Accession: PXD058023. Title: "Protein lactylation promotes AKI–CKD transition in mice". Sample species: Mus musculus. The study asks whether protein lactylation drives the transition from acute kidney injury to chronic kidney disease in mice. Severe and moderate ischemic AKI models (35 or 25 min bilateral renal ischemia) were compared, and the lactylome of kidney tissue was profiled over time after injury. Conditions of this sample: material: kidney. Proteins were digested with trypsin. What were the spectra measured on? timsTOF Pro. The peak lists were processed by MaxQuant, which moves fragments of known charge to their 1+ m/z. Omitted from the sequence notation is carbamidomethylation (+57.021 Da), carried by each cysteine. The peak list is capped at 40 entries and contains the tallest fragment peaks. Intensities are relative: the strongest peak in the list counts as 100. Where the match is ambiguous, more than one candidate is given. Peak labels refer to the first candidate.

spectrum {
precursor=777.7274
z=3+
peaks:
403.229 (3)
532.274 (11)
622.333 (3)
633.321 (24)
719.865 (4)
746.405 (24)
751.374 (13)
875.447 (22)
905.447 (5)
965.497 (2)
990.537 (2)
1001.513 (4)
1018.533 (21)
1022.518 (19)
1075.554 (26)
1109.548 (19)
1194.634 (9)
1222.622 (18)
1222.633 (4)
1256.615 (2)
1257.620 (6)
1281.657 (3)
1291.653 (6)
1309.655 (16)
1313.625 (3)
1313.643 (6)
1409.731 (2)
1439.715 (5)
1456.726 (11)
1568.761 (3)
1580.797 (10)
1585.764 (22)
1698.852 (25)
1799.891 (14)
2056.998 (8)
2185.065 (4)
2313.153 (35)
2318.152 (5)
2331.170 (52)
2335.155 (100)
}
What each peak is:
ion	m/z
y3	403.23
y4	532.27
b5	622.33
y5	633.32
b13-H2O++	719.87
y6	746.41
b6	751.37
y7	875.45
b8	905.45
a9	990.54
b9-NH3	1001.51
b9	1018.53
y8	1022.52
b10	1075.55
y9	1109.55
a11	1194.63
b11	1222.62
y10	1256.62
a12	1281.66
b12-H2O	1291.65
b12	1309.66
y11	1313.64
b13	1456.73
y14	1580.80
b14	1585.76
b15	1698.85
b16	1799.89
b18	2057.00
b19	2185.07
parent	2331.17
Peptide matches:
#1 AAHK[+86.0368]QEPGLGFSFELTEQQK (high, 90%)
Matched intensity: 71%; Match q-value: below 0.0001; Measured neutral mass: 2330.160 Da; Order taken from the database: A1-Q5, P7-G8